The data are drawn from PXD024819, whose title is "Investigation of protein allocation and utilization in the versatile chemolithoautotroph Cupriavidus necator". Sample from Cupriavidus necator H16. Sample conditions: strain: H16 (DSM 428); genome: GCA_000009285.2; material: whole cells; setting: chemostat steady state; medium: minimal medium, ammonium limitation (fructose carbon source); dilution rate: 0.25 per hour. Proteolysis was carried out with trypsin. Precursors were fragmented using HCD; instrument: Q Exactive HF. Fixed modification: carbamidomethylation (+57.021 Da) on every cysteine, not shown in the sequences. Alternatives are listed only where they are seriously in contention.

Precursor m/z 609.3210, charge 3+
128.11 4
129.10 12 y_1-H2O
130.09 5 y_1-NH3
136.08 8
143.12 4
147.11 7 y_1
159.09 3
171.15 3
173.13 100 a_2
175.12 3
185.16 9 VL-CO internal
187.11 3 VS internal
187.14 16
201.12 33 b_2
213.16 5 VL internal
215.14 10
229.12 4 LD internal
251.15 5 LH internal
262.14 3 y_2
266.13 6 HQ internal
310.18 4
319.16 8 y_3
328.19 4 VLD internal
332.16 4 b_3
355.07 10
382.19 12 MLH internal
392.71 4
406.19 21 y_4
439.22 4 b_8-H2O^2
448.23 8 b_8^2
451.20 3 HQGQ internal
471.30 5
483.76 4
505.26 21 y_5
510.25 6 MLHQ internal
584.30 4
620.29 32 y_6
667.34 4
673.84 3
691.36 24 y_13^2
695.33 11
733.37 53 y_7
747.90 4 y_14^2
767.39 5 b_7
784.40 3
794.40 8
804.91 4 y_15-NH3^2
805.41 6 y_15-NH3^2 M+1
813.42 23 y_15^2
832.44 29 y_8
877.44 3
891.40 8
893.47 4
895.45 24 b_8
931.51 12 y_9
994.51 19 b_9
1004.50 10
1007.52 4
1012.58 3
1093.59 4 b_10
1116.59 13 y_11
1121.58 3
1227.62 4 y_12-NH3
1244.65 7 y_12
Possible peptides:
1. TVMLHQGQVVLDVSGDK, confident
Monoisotopic mass: 1824.9404 Da
Precursor error: +0.4 ppm
Matched intensity: 79%
Bonds covered: 15 of 16
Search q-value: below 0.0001
Source protein: ABC transporter ATP-binding protein (H16_A1397, Q0KBT8)
Observed mass: 1824.941 Da